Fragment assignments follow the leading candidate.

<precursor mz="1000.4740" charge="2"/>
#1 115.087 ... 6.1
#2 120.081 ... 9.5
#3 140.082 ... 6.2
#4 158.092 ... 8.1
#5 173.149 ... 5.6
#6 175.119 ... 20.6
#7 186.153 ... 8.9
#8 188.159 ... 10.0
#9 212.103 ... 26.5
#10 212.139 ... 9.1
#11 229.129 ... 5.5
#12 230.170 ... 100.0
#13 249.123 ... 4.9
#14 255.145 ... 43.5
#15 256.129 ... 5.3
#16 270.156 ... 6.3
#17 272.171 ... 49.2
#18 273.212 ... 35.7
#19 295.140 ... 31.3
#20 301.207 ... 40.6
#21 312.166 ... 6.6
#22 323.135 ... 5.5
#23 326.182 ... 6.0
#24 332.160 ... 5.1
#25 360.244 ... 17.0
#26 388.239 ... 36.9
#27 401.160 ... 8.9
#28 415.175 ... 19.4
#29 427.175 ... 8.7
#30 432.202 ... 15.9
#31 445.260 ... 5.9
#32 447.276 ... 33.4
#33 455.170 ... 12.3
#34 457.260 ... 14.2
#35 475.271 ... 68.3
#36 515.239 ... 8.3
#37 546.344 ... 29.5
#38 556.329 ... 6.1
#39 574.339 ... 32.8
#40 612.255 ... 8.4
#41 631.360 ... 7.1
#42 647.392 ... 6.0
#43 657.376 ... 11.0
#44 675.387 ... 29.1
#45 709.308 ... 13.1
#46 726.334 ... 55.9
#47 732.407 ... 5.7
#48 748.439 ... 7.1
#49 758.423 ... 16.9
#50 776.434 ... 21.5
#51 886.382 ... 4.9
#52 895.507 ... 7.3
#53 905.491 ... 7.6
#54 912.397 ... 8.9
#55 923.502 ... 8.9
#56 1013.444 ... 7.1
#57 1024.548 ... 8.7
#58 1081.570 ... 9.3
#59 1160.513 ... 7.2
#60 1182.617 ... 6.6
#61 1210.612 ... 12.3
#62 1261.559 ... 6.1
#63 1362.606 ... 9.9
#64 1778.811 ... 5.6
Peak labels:
intact tag	230.17
b3	475.27
y6-CH4SO	726.33
y2	272.17
y2-NH3	255.15
b1	301.21
b2	388.24
a1	273.21
a3	447.28
b4	574.34
a4	546.34
b5	675.39
internal PN	212.10
b6	776.43
y1	175.12
y3-NH3	415.18
a2	360.24
b6-H2O	758.42
y3	432.20
b3-H2O	457.26
b10	1210.61
b5-H2O	657.38
y12-CH4SO	1362.61
F immonium	120.08
b9	1081.57
b7	923.50
y8-CH4SO	912.40
b8	1024.55
y4-CH4SO	515.24
y1-NH3	158.09
b7-H2O	905.49
a7	895.51
y10-CH4SO	1160.51
y9-CH4SO	1013.44
a6	748.44
a10	1182.62
b4-H2O	556.33
y11-CH4SO	1261.56
a5	647.39
internal TF	249.12
Best candidate: [TMT6plex]-ASSVTTFTGEPNM[Oxidation]C[Carbamidomethyl]PR (0.99)
Theoretical neutral mass: 1998.9342 Da
Precursor mass error: -0.4 ppm
Intensity explained: 81%
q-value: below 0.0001
From protein: Cysteine-rich protein 2 (Crip2, Q9DCT8)
Organism: Mus musculus

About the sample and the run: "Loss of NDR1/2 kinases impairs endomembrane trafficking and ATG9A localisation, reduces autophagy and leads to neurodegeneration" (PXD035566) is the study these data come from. The sample comes from Mus musculus. The study asks how loss of the kinases NDR1 and NDR2 in neurons affects brain proteostasis, endocytosis and autophagy. Hippocampi from five neuron-specific Ndr1/2 double knockout mice and five control littermates at postnatal day 20 were TMT 10-plex labelled and analysed for total proteome and phosphoproteome. Only two runs are deposited: one high-pH fraction of the total proteome acquired with two fragmentation methods. Recorded for this sample: strain: C57BL/6J background; material: hippocampus; time: postnatal day 20; extract: total proteome (phospho-enrichment flow-through), high-pH reversed-phase fraction; tmt mix: 5 control and 5 Ndr1/2 double knockout hippocampi; fraction: high-pH fraction 4. Protease: trypsin. Precursors were fragmented using HCD; instrument: Orbitrap Eclipse.